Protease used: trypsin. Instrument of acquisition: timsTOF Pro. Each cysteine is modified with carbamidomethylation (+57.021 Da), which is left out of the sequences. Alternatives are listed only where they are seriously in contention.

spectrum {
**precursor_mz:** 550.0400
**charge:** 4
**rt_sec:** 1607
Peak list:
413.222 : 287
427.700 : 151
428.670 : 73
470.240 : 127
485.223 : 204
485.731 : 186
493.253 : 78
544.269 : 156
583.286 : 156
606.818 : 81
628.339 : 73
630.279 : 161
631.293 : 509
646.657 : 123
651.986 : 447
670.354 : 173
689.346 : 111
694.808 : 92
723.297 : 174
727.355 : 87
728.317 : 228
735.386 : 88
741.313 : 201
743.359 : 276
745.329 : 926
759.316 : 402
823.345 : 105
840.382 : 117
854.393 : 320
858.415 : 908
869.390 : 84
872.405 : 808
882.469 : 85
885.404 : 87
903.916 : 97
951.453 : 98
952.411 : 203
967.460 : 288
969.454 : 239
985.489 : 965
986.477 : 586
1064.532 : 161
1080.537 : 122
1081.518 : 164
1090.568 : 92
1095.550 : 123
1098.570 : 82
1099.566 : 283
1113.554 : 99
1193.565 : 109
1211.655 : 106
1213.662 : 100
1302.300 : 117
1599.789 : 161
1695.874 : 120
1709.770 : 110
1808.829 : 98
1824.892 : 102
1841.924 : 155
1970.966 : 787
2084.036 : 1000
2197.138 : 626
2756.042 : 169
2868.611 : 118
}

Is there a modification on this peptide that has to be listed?
No reportable modification.

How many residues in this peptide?
Number of residues: 18.

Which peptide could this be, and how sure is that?
LLEDKEQELLQLNSMHEK
Est. probability: 0.99

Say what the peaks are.
413.222 y3 +HEK; 631.293 y5 +SM; 745.329 y6 +N; 858.415 y7 +L; 986.477 y8 +Q; 1099.566 y9 +L; 606.818 y10^2 +L; 735.386 y12^2 +QE; 1841.924 y15 +DKE; 1970.966 y16 +E; 2084.036 y17 +L; 985.489 b8; 493.253 b8^2; 1098.570 b9 +L; 1211.655 b10 +L; 670.354 b11^2 +Q; 728.317 y6-17; 969.454 y8-17; 485.223 y8-17^2; 1824.892 y15-17; 967.460 b8-18; 1080.537 b9-18; 2197.138 prec

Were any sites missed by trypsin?
1: after K5.

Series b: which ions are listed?
b8, b9, b10 and b11.

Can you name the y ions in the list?
y3, y5, y6, y7, y8, y9, y10, y12, y15, y16 and y17.

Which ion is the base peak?
That's y17 at m/z 2084.036, in other words the last 17 residues (LEDKEQELLQLNSMHEK), charge 1+.